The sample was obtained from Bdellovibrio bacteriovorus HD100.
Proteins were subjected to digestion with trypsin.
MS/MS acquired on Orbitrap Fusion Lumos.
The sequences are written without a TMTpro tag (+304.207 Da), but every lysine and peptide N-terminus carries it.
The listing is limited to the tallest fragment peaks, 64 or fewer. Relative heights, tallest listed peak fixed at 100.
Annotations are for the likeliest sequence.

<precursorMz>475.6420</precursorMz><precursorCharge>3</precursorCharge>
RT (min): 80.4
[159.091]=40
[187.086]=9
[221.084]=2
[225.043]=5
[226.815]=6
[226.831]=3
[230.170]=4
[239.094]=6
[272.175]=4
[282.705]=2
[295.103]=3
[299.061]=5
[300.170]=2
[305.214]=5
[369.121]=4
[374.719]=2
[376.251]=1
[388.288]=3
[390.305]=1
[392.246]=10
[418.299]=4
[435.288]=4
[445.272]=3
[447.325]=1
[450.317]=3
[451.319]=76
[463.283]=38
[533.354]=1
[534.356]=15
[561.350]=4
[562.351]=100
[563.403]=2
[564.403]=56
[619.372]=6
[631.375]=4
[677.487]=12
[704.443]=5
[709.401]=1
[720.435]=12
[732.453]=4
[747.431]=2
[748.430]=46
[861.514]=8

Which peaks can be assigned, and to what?
y1 +K = 451.319 | y2 +I = 564.403 | y2++ = 282.705 | y3 +L = 677.487 | b1 +S = 392.246 | b2 +A = 463.283 | b3 +V = 562.351 | b4 +W = 748.430 | b5 +L = 861.514 | b2-H2O = 445.272 | a2 = 435.288 | a3 = 534.356 | a4 = 720.435 | int. WL-CO = 272.175 | int. WL = 300.170 | imm(W) = 159.091 | cleaved tag = 305.214

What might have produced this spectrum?
SAVWLIK (good)

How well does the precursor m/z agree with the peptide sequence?
Referenced to the computed m/z of 475.6422, the error is -0.5 ppm.

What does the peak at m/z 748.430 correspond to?
What appears at m/z 748.430 is b4, namely the first 4 residues (SAVW), charge 1+.

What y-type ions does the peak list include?
y1, y2 and y3.

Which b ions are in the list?
b1, b2, b3, b4 and b5.